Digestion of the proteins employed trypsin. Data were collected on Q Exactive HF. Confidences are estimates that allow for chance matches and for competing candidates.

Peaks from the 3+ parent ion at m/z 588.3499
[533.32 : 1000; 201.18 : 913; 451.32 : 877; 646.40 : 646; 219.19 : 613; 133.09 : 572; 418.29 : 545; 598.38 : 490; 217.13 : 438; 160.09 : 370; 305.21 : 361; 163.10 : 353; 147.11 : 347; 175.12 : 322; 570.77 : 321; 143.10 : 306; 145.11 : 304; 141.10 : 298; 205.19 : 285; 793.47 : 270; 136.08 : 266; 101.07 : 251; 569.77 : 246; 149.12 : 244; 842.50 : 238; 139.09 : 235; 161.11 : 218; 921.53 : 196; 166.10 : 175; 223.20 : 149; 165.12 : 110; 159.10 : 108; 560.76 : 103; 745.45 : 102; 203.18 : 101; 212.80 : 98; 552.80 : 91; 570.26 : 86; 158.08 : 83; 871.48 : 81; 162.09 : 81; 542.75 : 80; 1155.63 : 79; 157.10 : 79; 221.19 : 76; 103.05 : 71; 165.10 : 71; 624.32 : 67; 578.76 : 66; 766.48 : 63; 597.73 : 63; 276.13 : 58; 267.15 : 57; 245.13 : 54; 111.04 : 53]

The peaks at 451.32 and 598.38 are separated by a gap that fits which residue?
Measured gap 147.06 versus residue mass 147.07: a match to phenylalanine (F).

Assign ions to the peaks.
y1 (451.32), y2 (598.38), y3 (745.45), y4 (842.50), b1 (418.29), b2 (533.32), b3 (646.40), b4 (793.47), b5 (921.53), imm. Q (101.07), tag ion (305.21)

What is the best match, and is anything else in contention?
(itraq8)-IDLFQPFFK(itraq8) - very high, 99%

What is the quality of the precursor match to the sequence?
The calculated m/z is 588.3499, so the error is 0.0 ppm.